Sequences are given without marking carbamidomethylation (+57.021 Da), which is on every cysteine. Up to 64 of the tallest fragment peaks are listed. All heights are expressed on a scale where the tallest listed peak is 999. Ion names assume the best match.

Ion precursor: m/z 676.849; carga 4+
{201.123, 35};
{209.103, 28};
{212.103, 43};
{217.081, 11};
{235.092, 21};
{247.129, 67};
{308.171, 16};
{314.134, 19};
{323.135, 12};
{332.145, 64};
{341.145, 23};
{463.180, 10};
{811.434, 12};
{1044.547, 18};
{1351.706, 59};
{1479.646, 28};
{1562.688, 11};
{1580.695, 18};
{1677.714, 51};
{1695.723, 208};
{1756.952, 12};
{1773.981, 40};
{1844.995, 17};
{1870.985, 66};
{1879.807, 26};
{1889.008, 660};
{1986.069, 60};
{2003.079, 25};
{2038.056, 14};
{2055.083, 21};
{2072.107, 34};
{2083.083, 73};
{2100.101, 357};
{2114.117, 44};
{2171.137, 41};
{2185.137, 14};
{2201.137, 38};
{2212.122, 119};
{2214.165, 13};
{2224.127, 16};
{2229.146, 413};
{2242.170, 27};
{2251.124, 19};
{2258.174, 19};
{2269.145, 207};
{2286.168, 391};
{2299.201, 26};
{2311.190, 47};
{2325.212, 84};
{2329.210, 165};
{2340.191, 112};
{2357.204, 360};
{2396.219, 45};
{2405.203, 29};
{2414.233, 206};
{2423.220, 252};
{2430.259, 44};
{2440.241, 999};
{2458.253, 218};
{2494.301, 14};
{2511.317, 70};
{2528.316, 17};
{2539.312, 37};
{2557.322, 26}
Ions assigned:
- y2, 247.129
- b17, 1889.008
- b18, 1986.069
- b19, 2100.101
- b20, 2229.146
- b21, 2286.168
- b22, 2357.204
- b23, 2458.253
- b24, 2557.322
- b16-H2O, 1756.952
- b17-H2O, 1870.985
- b19-NH3, 2083.083
- b20-NH3, 2212.122
- b21-NH3, 2269.145
- b22-NH3, 2340.191
- b23-H2O, 2440.241
- b24-H2O, 2539.312
- a19, 2072.107
- a21, 2258.174
- a22, 2329.210
- a23, 2430.259
- internal TV, 201.123
- internal NP, 212.103
- internal PNE-H2O, 323.135
- internal PNE, 341.145
Call: DGGIIRRTKRKGEGYSNPNEGATVE [0.90]
Molecular formula: C112H186N38O40
Calculated monoisotopic mass: 2703.3689 Da
Explained intensity: 73%
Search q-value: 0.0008
From protein: Peptidyl-prolyl cis-trans isomerase FKBP5 (FKBP5, Q13451)
Position in protein: 145-169
Measured neutral mass: 2703.367 Da

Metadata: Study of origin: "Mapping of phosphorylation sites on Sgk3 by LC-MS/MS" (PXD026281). Origin (species): Homo sapiens. Recorded for this sample: strain: HEK 293T cells (expression host); material: purified recombinant Sgk3 protein; extract: GluC digest. The protease used was Glu-C. MS instrument: Q Exactive. Charge deconvolution was applied to those fragments whose charge was readable.